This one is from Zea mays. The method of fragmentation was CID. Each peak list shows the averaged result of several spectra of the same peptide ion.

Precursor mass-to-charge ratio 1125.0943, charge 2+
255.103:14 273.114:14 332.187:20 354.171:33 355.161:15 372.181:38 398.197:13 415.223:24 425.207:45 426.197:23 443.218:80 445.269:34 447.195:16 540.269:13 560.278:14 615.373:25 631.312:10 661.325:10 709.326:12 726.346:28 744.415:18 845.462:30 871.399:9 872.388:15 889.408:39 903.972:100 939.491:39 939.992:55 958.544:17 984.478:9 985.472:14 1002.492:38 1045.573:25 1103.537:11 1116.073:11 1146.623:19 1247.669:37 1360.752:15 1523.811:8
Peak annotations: y3 +ANK at 332.187; y4 +L at 445.269; y6 +GI at 615.373; y7 +E at 744.415; y8 +T at 845.462; y9 +L at 958.544; y10 +S at 1045.573; y11 +T at 1146.623; y12 +T at 1247.669; y13 +I at 1360.752; y14 +Y at 1523.811; y16(2+) +PW at 903.972; y17(2+) +A at 939.491; b3 +ANS at 273.114; b4 +V at 372.181; b5 +A at 443.218; b6 +P at 540.269; b7 +W at 726.346; b8 +Y at 889.408; b9 +I at 1002.492; b10 +T at 1103.537; b3-18 at 255.103; b4-18 at 354.171; b5-18 at 425.207; b7-17 at 709.326; b8-18 at 871.399; b8-17 at 872.388; b9-18 at 984.478; b9-17 at 985.472; a5 at 415.223; parent-18(2+) at 1116.073; int PWY at 447.195; int PWYI at 560.278; int PWYIT at 661.325; y17(2+) M+1 at 939.992
Proposed sequence: ANSVAPWYITTSLTEGILANK - 0.99
Mods: none
Molecular formula: C102H161N25O32
Monoisotopic mass: 2248.1739 Da
Cleavages seen: 15 of 20
Stretches of unproven order: A1-S3, G16-I17, A19-K21